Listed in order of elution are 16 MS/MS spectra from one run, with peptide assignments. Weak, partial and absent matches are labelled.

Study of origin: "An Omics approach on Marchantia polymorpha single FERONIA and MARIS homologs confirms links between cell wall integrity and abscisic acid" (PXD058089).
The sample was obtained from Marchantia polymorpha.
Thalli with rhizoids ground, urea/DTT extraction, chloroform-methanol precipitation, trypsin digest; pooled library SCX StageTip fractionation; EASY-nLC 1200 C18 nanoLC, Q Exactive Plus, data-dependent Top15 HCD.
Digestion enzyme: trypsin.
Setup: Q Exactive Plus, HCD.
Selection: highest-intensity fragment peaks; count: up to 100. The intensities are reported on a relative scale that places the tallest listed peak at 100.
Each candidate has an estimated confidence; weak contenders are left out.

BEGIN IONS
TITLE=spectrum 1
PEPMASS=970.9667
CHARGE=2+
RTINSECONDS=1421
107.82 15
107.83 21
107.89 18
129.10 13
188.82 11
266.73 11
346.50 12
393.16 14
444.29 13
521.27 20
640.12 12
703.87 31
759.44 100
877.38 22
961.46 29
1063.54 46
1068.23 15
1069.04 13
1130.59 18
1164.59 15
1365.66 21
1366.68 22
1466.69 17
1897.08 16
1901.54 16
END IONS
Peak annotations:
521.27  y5
1063.54  y11
1164.59  y12 +T
1365.66  y15 +GGS
1466.69  y16 +T
877.38  b9
961.46  prec-H2O(2+)
1366.68  y15 13C
Top hit: KESETGGSTPGSTTVSTGTR at M+1
Probability correct: 90%
Order not fixed by the main ion series: K1-E4, G6-S8, P10-V15, S16-R20

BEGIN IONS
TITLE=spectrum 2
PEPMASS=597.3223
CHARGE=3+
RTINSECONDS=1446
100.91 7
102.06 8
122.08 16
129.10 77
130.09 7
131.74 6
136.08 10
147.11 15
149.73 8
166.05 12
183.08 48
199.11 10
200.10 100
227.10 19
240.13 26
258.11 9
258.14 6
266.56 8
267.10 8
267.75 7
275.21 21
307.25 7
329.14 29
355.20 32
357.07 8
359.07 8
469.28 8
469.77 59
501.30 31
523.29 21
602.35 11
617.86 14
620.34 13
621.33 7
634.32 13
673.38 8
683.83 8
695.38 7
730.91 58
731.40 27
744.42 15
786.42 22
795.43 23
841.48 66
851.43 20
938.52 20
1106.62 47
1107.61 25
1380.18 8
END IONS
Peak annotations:
147.11  y1 +K
275.21  y2 +K
501.30  y4 +PE
602.35  y5 +T
673.38  y6 +A
744.42  y7 +A
841.48  y8 +P
938.52  y9 +P
469.77  y9(2+)
1106.62  y11 +PA
617.86  y12(2+) +K
730.91  y14(2+) +PE
795.43  y15(2+) +E
200.10  b2 +AQ
329.14  b3 +E
851.43  b8
129.10  y1-H2O
130.09  y1-NH3
786.42  y15-H2O(2+)
183.08  b2-NH3
199.11  internal TP
227.10  internal EP
240.13  internal PAA
258.11  internal QE
258.14  internal EK
355.20  internal PEK
523.29  internal PEKPA
620.34  internal PEKPAP
102.06  imm E
Top hit: AQEPEKPAPPAATPEKK at M+1
Probability correct: 99%
Protein: Selenoprotein H (AXG93_17s1070, A0A176VHG2)
Order not fixed by the main ion series: A1-Q2, P4-E5, P7-A8, P14-E15

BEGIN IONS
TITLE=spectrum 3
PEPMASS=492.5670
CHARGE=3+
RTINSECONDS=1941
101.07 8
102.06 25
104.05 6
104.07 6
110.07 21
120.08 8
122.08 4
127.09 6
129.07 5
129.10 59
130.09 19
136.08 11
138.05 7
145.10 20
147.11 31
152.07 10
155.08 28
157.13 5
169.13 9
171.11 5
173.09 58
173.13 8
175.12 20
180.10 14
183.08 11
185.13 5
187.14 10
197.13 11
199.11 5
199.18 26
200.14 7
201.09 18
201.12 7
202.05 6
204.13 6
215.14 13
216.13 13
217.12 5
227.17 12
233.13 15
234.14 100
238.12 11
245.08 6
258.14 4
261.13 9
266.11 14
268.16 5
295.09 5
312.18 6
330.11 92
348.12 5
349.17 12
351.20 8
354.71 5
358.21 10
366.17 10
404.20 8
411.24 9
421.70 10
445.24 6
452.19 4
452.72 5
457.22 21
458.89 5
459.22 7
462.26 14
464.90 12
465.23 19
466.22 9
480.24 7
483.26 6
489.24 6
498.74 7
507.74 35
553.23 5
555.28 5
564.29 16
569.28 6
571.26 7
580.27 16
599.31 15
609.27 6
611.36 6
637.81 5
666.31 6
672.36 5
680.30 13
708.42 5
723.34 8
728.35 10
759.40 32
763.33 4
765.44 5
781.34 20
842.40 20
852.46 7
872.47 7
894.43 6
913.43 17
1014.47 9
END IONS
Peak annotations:
147.11  y1 +K
234.14  y2 +S
349.17  y3 +D
462.26  y4 +L
599.31  y5 +H
728.35  y6 +E
842.40  y7 +N
421.70  y7(2+)
913.43  y8 +A
457.22  y8(2+)
1014.47  y9 +T
507.74  y9(2+)
564.29  y10(2+) +L
637.81  y11(2+) +M(ox)
201.09  b2 +EA
348.12  b3 +M(ox)
129.10  y1-H2O
130.09  y1-NH3
216.13  y2-H2O
217.12  y2-NH3
498.74  y9-H2O(2+)
555.28  y10-H2O(2+)
183.08  b2-H2O
330.11  b3-H2O
102.06  a1
173.09  a2
187.14  internal LT-CO
197.13  internal LT-H2O
215.14  internal LT
233.13  internal M(ox)L-CO
261.13  internal M(ox)L
366.17  internal HLD
452.19  internal ANEH
104.05  imm M
110.07  imm H
Top hit: EAM(ox)LTANEHLDSK at M+1
Probability correct: 99%
Protein: Protein phosphatase (AXG93_4225s1020, A0A176WRR0)
Order not fixed by the main ion series: E1-A2

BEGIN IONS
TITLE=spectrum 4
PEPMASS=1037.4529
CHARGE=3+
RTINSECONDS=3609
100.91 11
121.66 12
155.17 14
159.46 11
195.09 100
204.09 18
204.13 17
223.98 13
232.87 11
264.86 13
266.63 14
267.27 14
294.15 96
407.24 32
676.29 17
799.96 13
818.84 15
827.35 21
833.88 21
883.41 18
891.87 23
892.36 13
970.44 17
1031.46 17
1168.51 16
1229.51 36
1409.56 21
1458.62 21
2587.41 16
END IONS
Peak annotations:
204.13  y2 +GK
970.44  y9
1229.51  y12 +SGD
1168.51  y24(2+)
1458.62  y30(2+)
195.09  b2 +GH
294.15  b3 +V
407.24  b4 +L
676.29  b14(2+)
827.35  b18(2+)
891.87  b19(2+) +E
Top hit: GHVLGGSS(ph)PGHADVGSSAEVSGDFNETTSSGK
Probability correct: 75%
Other possibilities: GHVLGGS(ph)SPGHADVGSSAEVSGDFNETTSSGK (15%)
The fragments leave the site open.
Protein: 26S proteasome non-ATPase regulatory subunit 1 homolog (AXG93_2458s1040, A0A176VH78)

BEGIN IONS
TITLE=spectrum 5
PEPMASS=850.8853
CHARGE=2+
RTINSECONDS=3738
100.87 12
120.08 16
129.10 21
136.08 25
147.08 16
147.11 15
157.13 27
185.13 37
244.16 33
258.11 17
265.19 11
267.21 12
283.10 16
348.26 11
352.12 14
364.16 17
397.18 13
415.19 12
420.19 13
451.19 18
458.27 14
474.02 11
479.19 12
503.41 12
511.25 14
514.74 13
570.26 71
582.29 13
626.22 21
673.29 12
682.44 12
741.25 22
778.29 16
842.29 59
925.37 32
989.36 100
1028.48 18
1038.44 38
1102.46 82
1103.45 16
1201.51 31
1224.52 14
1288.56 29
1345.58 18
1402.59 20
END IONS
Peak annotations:
147.11  y1 +K
364.16  y3 +GC(cam)
479.19  y4 +D
626.22  y5 +M(ox)
741.25  y6 +D
842.29  y7 +T
989.36  y8 +F
1102.46  y9 +L
1201.51  y10 +V
1288.56  y11 +S
1345.58  y12 +G
673.29  y12(2+)
1402.59  y13 +G
185.13  b2 +IA
129.10  y1-H2O
925.37  y8-CH4SO
1038.44  y9-CH4SO
582.29  b7-NH3
157.13  a2
120.08  imm F
Top hit: IANGGSVLFTDM(ox)DGC(cam)K
Probability correct: 99%
Protein: Uncharacterized protein (AXG93_2193s1040, A0A176VRI4)
Order not fixed by the main ion series: I1-A2, G14-C15

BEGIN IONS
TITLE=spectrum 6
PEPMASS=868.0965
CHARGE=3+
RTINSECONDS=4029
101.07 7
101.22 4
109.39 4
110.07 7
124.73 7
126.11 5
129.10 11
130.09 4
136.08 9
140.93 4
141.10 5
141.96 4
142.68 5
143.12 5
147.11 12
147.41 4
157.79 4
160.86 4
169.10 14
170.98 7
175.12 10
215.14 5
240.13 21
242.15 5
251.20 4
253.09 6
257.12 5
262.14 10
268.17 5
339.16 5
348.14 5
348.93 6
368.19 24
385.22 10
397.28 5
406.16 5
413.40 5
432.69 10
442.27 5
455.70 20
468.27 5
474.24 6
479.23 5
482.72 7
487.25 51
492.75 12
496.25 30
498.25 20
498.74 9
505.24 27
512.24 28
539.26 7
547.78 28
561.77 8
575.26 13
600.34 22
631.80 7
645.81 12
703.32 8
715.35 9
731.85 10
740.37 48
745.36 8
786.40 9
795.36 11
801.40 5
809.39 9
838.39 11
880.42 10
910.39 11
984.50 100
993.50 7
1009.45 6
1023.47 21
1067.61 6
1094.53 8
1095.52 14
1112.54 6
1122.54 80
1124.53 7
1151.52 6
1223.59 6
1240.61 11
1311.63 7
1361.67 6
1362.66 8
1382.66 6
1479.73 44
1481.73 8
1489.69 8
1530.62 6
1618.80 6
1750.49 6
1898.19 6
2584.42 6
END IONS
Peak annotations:
147.11  y1 +K
262.14  y2 +D
487.25  y4 +PQ
600.34  y5 +L
715.35  y6 +D
786.40  y7 +A
984.50  y9 +PT
492.75  y9(2+)
1240.61  y11 +QQ
1479.73  y14 +PAA
740.37  y14(2+)
253.09  b2 +HD
795.36  b7
910.39  b8 +D
455.70  b8(2+)
1023.47  b9 +I
512.24  b9(2+)
1122.54  b10 +V
561.77  b10(2+)
645.81  b12(2+) +PA
1361.67  b13 +A
745.36  b14(2+) +Q
809.39  b15(2+) +Q
129.10  y1-H2O
130.09  y1-NH3
1094.53  y10-H2O
1095.52  y10-NH3
547.78  y10-H2O(2+)
1223.59  y11-NH3
731.85  y14-NH3(2+)
141.10  internal PA-CO
169.10  internal PA
240.13  internal PAA
257.12  internal QQ
268.17  internal VPA
368.19  internal PAAQ
496.25  internal PAAQQ
101.07  imm Q
110.07  imm H
1362.66  b13 13C
Top hit: HDEKDAVDIVPAAQQPTADLPQDK at M+1
Probability correct: 99%
Protein: Uncharacterized protein (MARPO_0081s0068, A0A2R6WKH0)
Order not fixed by the main ion series: H1-D2, E3-V7, P11-A12, P16-T17, P21-Q22

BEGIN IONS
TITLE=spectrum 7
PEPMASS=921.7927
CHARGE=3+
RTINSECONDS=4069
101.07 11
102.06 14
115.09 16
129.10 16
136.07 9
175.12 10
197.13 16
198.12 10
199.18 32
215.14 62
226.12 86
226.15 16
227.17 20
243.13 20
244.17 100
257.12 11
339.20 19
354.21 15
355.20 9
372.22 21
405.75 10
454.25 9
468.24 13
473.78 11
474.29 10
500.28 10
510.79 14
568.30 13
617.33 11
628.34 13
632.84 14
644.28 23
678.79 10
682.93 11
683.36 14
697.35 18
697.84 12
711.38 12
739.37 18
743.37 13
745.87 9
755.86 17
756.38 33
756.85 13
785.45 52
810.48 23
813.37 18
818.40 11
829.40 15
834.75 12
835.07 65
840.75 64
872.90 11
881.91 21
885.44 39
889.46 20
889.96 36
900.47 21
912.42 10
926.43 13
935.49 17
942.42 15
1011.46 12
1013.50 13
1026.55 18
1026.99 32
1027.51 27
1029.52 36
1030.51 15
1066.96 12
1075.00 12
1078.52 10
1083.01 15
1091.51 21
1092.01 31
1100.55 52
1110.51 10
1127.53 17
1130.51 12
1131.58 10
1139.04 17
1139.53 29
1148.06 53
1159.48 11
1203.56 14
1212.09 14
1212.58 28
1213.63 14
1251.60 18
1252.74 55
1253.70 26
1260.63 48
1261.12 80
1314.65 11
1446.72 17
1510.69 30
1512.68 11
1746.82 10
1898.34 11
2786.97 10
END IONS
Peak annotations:
244.17  y2 +PK
372.22  y3 +Q
500.28  y4 +Q
628.34  y5 +Q
885.44  y7 +EQ
1013.50  y8 +Q
1127.53  y9 +N
1026.99  y17(2+)
1091.51  y18(2+) +E
1148.06  y19(2+) +L
1212.09  y20(2+) +Q
1260.63  y21(2+) +P
840.75  y21(3+)
243.13  b2 +EL
468.24  b4 +PQ
818.40  b14(2+)
129.10  y1-H2O
226.15  y2-H2O
354.21  y3-H2O
355.20  y3-NH3
739.37  y6-NH3
1110.51  y9-NH3
1083.01  y18-NH3(2+)
1139.04  y19-H2O(2+)
1203.56  y20-NH3(2+)
935.49  b8-H2O
1251.60  b21-NH3(2+)
102.06  a1
215.14  a2
339.20  internal LPQ
711.38  internal PQLESR
101.07  imm Q
1092.01  y18(2+) 13C
Top hit: ELPQLESRPVLDEENQEQQQQPK at M+1
Probability correct: 99%
Order not fixed by the main ion series: E1-L2, S7-E14, E17-Q18, P22-K23

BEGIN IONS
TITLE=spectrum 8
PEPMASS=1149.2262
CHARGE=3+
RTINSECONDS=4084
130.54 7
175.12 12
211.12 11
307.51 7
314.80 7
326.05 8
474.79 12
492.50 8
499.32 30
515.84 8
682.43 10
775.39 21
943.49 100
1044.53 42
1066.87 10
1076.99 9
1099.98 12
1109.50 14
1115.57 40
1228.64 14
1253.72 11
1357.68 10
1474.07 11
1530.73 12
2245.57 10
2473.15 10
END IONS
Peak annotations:
175.12  y1 +R
775.39  y7
943.49  y9 +PA
1044.53  y10 +T
1115.57  y11 +A
1228.64  y12 +L
1357.68  y13 +E
499.32  b5
Top hit: KAVSLPEGNM(ox)QNEGGTSAQTAELATPAPTSVTDR at M+1
Probability correct: 45%

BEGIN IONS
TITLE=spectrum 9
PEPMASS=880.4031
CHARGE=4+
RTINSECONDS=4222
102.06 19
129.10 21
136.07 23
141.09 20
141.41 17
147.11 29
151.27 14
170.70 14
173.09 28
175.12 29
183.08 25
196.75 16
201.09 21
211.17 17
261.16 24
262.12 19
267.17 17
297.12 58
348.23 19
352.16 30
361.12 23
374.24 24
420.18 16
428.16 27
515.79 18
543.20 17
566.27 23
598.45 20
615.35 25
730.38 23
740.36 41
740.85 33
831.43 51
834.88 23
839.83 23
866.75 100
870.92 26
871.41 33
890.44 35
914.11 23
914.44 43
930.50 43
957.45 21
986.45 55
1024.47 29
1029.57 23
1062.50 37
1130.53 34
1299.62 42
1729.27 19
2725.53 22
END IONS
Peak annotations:
147.11  y1 +K
615.35  y6
730.38  y7 +D
831.43  y8 +T
930.50  y9 +V
1029.57  y10 +V
1130.53  y22(2+)
1299.62  y26(2+)
866.75  y26(3+)
890.44  y27(3+) +A
914.11  y28(3+) +A
1024.47  y31(3+) +DSE
201.09  b2 +EA
129.10  y1-H2O
183.08  b2-H2O
297.12  b4-H2O
428.16  b5-H2O
102.06  a1
173.09  a2
361.12  internal GGMD
914.44  y28(3+) 13C
Top hit: EAGGMDSEAAPAAVHSGGDTMDTSEIVVTDAGPSRK at M+2
Probability correct: 90%
Order not fixed by the main ion series: E1-A2, G3-M5, D6-E8, P11-V14, H15-I26, A31-R35

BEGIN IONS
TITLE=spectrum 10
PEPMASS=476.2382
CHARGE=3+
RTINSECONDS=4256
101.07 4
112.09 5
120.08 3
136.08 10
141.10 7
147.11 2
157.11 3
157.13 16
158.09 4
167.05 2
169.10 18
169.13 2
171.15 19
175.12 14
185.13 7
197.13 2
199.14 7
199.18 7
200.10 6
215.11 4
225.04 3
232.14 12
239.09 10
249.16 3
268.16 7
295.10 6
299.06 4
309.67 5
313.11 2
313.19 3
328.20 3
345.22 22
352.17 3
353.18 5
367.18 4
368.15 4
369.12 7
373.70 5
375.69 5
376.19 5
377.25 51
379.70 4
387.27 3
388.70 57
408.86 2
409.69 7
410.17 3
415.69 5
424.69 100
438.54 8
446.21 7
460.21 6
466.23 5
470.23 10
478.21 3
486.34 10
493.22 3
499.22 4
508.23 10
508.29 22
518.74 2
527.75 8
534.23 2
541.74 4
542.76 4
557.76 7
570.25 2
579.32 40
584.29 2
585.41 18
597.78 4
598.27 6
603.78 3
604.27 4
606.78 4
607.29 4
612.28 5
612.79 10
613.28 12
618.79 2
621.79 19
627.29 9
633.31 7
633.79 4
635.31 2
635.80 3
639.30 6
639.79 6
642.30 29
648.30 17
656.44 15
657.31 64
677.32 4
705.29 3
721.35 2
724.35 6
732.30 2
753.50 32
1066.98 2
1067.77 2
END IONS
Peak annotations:
175.12  y1 +R
232.14  y2 +G
345.22  y3 +L
508.29  y4 +Y
579.32  y5 +A
732.30  y6 +D(ca)
410.17  y7(2+) +S
508.23  y9(2+) +PV
557.76  y10(2+) +V
621.79  y11(2+) +Q
657.31  y12(2+) +A
438.54  y12(3+)
185.13  b2 +IA
313.19  b3 +Q
157.11  y1-H2O
158.09  y1-NH3
215.11  y2-NH3
328.20  y3-NH3
499.22  y9-H2O(2+)
612.79  y11-H2O(2+)
613.28  y11-NH3(2+)
648.30  y12-H2O(2+)
157.13  a2
470.23  prec-H2O(3+)
101.07  imm Q
112.09  imm R-NH3
136.08  imm Y
Top hit: IAQVPVSDAYLGR, carrying a calcium ion in place of two protons (+37.947 Da) at an undetermined site
Probability correct: 90%
Protein: ATP synthase subunit alpha, chloroplastic (atpA, A0A2Z6DT34)

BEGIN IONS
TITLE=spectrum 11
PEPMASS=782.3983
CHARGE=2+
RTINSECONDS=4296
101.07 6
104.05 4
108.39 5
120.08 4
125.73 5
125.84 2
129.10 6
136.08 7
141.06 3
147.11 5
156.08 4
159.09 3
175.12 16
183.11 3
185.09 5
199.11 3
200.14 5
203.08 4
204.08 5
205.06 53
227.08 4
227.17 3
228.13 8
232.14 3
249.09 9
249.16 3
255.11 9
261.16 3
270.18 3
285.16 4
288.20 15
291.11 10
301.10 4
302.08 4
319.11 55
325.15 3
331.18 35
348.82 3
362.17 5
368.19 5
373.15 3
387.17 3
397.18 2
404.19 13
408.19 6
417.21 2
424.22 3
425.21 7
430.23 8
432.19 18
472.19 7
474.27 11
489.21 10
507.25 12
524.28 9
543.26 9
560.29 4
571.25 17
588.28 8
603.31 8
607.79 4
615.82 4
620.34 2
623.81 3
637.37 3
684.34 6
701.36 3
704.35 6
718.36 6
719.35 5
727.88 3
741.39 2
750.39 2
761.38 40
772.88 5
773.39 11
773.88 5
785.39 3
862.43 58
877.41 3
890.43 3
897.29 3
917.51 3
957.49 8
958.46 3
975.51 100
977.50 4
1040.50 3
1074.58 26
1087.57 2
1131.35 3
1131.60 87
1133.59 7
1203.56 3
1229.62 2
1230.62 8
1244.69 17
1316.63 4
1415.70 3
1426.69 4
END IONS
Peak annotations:
175.12  y1 +R
288.20  y2 +I
474.27  y4 +GE
603.31  y5 +E
704.35  y6 +T
761.38  y7 +G
862.43  y8 +T
975.51  y9 +L
1074.58  y10 +V
1131.60  y11 +G
1244.69  y12 +L
205.06  b2 +M(ox)G
319.11  b3 +N
432.19  b4 +L
489.21  b5 +G
588.28  b6 +V
701.36  b7 +L
957.49  y9-H2O
141.06  b2-CH4SO
255.11  b3-CH4SO
301.10  b3-H2O
302.08  b3-NH3
368.19  b4-CH4SO
425.21  b5-CH4SO
472.19  b5-NH3
524.28  b6-CH4SO
571.25  b6-NH3
637.37  b7-CH4SO
684.34  b7-NH3
785.39  b8-NH3
291.11  a3
404.19  a4
560.29  a6
772.88  prec-H2O(2+)
773.39  prec-NH3(2+)
200.14  internal NL-CO
228.13  internal NL
270.18  internal LGV
285.16  internal GNL
104.05  imm M
Top hit: M(ox)GNLGVLTGTEGEIR at M+1
Probability correct: 99%
Order not fixed by the main ion series: M1-G2, G12-E13

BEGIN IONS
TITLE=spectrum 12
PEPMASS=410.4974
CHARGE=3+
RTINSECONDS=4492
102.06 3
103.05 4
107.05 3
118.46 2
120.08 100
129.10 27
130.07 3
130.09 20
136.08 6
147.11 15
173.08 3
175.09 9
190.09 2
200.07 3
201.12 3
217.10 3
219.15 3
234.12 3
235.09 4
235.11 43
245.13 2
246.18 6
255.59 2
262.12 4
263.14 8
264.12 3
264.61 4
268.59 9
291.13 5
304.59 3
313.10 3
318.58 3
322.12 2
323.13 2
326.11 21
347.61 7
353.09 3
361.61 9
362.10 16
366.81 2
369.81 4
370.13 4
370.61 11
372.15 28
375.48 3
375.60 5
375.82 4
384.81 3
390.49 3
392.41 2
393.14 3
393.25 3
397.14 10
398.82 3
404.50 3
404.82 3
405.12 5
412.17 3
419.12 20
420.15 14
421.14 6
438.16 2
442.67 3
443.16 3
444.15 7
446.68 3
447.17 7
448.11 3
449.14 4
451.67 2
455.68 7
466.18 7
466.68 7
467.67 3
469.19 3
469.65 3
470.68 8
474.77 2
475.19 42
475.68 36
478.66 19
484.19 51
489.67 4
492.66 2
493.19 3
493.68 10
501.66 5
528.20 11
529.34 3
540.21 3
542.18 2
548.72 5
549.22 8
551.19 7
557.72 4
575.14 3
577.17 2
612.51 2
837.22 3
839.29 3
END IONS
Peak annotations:
147.11  y1 +K
246.18  y2 +V
393.25  y3 +F
412.17  y6(2+) +YD(ca)N
455.68  y7(2+) +S
484.19  y8(2+) +G
323.13  y8(3+)
557.72  y9(2+) +F
372.15  y9(3+)
129.10  y1-H2O
130.09  y1-NH3
322.12  y5-NH3(2+)
446.68  y7-H2O(2+)
447.17  y7-NH3(2+)
475.19  y8-H2O(2+)
475.68  y8-NH3(2+)
548.72  y9-H2O(2+)
549.22  y9-NH3(2+)
235.11  a2
404.50  prec-H2O(3+)
404.82  prec-NH3(3+)
234.12  internal NF-CO
262.12  internal NF
120.08  imm F
136.08  imm Y
Top hit: DFGSYDNFVK + a calcium ion in place of two protons (+37.947 Da) (site open)
Probability correct: 90%

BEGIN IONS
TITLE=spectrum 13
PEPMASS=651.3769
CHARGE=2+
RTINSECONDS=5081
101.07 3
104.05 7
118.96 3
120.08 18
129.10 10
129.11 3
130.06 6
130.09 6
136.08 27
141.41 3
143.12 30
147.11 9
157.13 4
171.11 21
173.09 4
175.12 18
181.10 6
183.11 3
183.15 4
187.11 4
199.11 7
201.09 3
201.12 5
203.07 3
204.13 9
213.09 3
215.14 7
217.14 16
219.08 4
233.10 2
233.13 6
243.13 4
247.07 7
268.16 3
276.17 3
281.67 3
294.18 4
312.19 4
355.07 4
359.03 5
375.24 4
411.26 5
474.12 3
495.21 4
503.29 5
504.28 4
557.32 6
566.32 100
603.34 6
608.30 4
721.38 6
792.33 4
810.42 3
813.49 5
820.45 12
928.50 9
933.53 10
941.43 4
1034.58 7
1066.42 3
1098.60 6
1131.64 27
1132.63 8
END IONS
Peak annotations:
147.11  y1 +K
204.13  y2 +G
495.21  y5 +GPD(na)
608.30  y6 +L
721.38  y7 +I
820.45  y8 +V
933.53  y9 +L
1034.58  y10 +T
1131.64  y11 +P
566.32  y11(2+)
171.11  b2 +GI
268.16  b3 +P
129.10  y1-H2O
130.09  y1-NH3
187.11  y2-NH3
557.32  y11-H2O(2+)
143.12  a2
181.10  internal PT-H2O
199.11  internal PT
215.14  internal TL
294.18  internal IPT-H2O
312.19  internal IPT
411.26  internal PTLV
Top hit: GIPTLVILGPDGK, carrying a sodium ion in place of a proton (+21.982 Da) at an undetermined site
Probability correct: 90%

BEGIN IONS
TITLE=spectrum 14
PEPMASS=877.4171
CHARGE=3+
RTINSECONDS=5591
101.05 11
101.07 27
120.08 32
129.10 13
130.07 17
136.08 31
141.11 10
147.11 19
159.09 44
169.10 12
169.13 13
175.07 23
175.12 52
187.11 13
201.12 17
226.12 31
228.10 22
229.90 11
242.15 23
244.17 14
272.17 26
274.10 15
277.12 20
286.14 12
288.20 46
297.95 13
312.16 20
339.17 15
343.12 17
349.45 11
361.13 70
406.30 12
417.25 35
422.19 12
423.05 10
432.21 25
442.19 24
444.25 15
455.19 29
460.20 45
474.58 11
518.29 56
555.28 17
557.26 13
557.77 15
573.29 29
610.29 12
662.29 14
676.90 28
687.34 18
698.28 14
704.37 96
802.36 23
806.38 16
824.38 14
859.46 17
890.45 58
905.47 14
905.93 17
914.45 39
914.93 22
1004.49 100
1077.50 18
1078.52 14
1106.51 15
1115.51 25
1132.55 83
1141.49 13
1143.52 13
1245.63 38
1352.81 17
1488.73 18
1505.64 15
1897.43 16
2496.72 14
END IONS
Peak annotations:
175.12  y1 +R
288.20  y2 +L
417.25  y3 +E
518.29  y4 +T
704.37  y5 +W
890.45  y6 +W
1004.49  y7 +N
1132.55  y8 +Q
1245.63  y9 +L
1488.73  y12 +DGA
914.45  y15(2+) +PQN
175.07  b2 +SS
361.13  b4 +AD
460.20  b5 +V
573.29  b6 +L
687.34  b7 +N
802.36  b8 +D
1141.49  b11 +PQN
1115.51  y8-NH3
557.77  y8-H2O(2+)
905.93  y15-NH3(2+)
228.10  b3-H2O
343.12  b4-H2O
442.19  b5-H2O
555.28  b6-H2O
226.12  internal PQ
242.15  internal LQ
274.10  internal SAD
286.14  internal ADV
455.19  internal NDPQ
101.07  imm Q
159.09  imm W
Top hit: SSADVLNDPQNDGALQNWWTELR at M+1
Probability correct: 98%
Protein: Lipoxygenase domain-containing protein (AXG93_312s1140, A0A176W6R5)
Order not fixed by the main ion series: A3-D4, P9-N11, D12-A14

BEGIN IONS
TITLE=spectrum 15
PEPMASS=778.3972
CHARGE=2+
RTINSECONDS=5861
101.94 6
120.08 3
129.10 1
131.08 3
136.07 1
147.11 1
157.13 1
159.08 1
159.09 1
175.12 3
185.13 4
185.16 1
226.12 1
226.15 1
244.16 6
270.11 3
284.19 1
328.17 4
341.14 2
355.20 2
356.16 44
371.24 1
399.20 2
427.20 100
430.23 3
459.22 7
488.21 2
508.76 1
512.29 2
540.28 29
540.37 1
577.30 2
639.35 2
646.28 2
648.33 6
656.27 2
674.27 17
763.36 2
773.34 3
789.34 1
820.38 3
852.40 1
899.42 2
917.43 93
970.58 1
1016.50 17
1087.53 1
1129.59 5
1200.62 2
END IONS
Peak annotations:
147.11  y1 +K
244.16  y2 +P
430.23  y4 +GE
577.30  y5 +F
648.33  y6 +A
763.36  y7 +D
820.38  y8 +G
917.43  y9 +P
459.22  y9(2+)
1016.50  y10 +V
508.76  y10(2+)
1129.59  y11 +L
1200.62  y12 +A
356.16  b3 +C(pyrocam)LV
427.20  b4 +A
540.28  b5 +L
639.35  b6 +V
129.10  y1-H2O
226.15  y2-H2O
355.20  y3-H2O
899.42  y9-H2O
328.17  a3
399.20  a4
512.29  a5
157.13  internal AL-CO
185.13  internal AL
270.11  internal PGD
284.19  internal LVA
341.14  internal PGDA
488.21  internal PGDAF
120.08  imm F
Top hit: C(pyrocam)LVALVPGDAFGEPK
Probability correct: 70%

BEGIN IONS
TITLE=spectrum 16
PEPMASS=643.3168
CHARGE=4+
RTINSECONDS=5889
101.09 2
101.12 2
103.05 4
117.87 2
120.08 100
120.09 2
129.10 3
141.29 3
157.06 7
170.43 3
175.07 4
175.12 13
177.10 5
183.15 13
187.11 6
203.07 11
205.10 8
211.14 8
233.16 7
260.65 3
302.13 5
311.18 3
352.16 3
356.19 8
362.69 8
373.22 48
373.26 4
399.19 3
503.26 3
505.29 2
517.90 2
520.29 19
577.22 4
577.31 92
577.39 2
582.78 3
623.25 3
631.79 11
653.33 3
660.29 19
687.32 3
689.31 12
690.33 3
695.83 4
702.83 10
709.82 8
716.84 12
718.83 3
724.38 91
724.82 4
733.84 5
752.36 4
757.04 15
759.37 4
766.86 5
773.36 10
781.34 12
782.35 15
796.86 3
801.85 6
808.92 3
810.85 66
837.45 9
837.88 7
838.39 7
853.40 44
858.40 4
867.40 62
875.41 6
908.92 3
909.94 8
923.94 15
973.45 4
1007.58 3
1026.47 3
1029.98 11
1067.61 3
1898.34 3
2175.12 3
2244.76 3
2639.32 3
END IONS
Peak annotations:
175.12  y1 +R
373.22  y3 +PT
187.11  y3(2+)
520.29  y4 +F
260.65  y4(2+)
577.31  y5 +G
724.38  y6 +F
362.69  y6(2+)
837.45  y7 +I
973.45  y18(2+)
1029.98  y19(2+) +I
203.07  b2 +SD
302.13  b3 +V
399.19  b4 +P
356.19  y3-NH3
503.26  y4-NH3
175.07  a2
177.10  internal FG-CO
183.15  internal PI-CO
205.10  internal FG
211.14  internal PI
352.16  internal FGF
120.08  imm F
Top hit: SDVPIIESAQLADADGLIFGFPTR and a calcium ion in place of two protons (+37.947 Da), position not fixed by the fragments
Probability correct: 90%
Protein: NAD(P)H dehydrogenase (quinone) (AXG93_4085s1300, A0A176WHV2)